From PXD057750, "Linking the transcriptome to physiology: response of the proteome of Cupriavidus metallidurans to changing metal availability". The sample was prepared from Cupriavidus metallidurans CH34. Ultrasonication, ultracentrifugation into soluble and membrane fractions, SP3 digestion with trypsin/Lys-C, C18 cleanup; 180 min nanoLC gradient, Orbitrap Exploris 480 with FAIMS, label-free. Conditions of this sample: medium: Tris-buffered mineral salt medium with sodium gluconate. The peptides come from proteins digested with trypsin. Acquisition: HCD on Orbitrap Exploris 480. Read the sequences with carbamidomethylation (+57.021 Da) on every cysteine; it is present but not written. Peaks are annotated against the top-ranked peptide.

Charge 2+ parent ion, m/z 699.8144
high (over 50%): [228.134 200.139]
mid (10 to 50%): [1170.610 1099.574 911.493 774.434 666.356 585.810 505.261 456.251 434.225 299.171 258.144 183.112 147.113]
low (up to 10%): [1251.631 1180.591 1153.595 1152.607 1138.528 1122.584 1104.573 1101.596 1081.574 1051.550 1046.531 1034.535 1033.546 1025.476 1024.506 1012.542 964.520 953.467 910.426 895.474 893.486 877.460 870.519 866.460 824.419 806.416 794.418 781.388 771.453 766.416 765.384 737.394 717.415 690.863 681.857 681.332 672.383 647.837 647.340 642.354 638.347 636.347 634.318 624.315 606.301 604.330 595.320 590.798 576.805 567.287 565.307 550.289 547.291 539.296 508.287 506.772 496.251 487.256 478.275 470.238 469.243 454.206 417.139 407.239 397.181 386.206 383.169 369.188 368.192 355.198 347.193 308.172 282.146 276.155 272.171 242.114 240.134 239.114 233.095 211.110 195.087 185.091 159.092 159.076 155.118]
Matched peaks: {"y2+": 272.17, "y5+": 547.29, "y6+": 634.32, "y7+": 781.39, "y8+": 910.43, "y10+": 1138.53, "a2+": 233.10}
Top hit: EMLDEFSSSTPR
Confidence: highly likely
Other possibilities: none in contention
Modifications: none
Theoretical neutral mass: 1397.6133 Da
Precursor mass error: +0.7 ppm
Matched intensity: 3%
Bond coverage: 6 of 11
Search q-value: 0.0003
Taxon: Cupriavidus metallidurans
Observed mass: 1397.614 Da
Order not fixed by the main ion series: E1-M2, L3-D4, S8-T10, P11-R12